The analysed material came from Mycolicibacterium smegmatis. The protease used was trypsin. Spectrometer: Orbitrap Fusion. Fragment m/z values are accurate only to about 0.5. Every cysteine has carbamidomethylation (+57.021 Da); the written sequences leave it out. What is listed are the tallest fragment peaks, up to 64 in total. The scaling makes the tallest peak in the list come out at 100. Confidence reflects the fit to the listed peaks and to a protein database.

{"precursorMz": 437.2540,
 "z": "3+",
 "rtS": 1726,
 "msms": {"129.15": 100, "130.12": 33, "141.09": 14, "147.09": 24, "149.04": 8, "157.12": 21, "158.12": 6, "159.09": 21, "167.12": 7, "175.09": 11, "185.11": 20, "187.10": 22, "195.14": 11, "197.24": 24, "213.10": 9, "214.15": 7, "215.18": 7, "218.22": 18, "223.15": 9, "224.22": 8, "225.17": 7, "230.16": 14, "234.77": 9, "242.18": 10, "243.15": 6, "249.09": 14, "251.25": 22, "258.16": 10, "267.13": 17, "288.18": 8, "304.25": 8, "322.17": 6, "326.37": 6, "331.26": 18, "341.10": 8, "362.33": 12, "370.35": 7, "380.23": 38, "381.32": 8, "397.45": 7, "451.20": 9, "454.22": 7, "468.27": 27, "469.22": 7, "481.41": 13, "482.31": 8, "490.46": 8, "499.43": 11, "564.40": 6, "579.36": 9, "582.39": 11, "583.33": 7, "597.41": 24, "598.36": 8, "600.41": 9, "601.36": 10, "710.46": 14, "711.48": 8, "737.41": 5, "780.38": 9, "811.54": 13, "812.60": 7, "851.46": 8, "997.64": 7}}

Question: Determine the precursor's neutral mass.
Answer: It is 1308.740 Da, since (m/z − 1.00728) × 3 gives that value.

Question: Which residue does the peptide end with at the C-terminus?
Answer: The residue is lysine (K).

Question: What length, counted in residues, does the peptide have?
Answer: The peptide is 12 residues long.

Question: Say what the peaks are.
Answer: 147.09: y1 +K; 218.22: y2 +A; 331.26: y3 +L; 468.27: y4 +H; 234.77: y4++; 597.41: y5 +E; 710.46: y6 +L; 811.54: y7 +T; 997.64: y9 +GE; 242.18: b2 +KL; 157.12: b3++ +A; 370.35: b4 +G; 600.41: b6 +ET; 129.15: y1-H2O; 579.36: y5-H2O; 397.45: y7-H2O++; 481.41: b9-H2O++ or b5-H2O; 499.43: y9++ or b5; 469.22: y4 iso1; 598.36: y5 iso1; 711.48: y6 iso1; 812.60: y7 iso1

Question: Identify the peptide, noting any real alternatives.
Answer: KLAGETLEHLAK 99%